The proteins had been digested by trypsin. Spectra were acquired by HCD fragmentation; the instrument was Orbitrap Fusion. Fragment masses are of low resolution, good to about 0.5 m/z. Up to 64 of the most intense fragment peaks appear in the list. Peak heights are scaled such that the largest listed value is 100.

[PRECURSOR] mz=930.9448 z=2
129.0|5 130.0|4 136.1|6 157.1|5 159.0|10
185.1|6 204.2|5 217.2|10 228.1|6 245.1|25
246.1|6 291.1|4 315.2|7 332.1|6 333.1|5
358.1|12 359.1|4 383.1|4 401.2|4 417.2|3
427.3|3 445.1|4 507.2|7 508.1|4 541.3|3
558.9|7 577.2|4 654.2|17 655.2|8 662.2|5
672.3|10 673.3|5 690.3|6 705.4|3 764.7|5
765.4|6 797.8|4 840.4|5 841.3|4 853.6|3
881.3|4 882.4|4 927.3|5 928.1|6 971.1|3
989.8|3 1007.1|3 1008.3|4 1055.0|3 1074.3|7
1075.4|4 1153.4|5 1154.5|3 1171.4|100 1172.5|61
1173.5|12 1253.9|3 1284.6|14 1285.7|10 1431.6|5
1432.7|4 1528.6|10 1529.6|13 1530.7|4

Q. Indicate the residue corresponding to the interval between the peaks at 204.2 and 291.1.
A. Spacing 86.9 -> serine (S), residue mass 87.0.

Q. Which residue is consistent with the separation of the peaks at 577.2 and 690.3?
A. Gap of 113.1 observed, consistent with residue mass 113.1 for leucine or isoleucine (L/I).

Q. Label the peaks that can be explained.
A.
y1-18 129.0
y2 204.2
b3-18 228.1
y3 291.1
b4-18 315.2
y5 507.2
b6 577.2
y6 654.2
y6 iso1 655.2
a7 662.2
b7-18 672.3
b7 690.3
y7 840.4
y8 927.3
y9 1074.3
y9 iso1 1075.4
y10-18 1153.4
y10 1171.4
y10 iso1 1172.5
y11 1284.6
y11 iso1 1285.7
y12 1431.6
y12 iso1 1432.7
y13 1528.6

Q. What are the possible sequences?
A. TGSSPFLPFSWFTDSGK
Confidence in the match: 0.99
Other candidates: none in contention

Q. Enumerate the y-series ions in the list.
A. y2, y3, y5, y6, y7, y8, y9, y10, y11, y12 and y13.

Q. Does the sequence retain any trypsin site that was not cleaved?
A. No site was missed.

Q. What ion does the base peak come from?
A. Ion: y10. m/z: 1171.4. Corresponds to the last 10 residues (PFSWFTDSGK), charge 1+.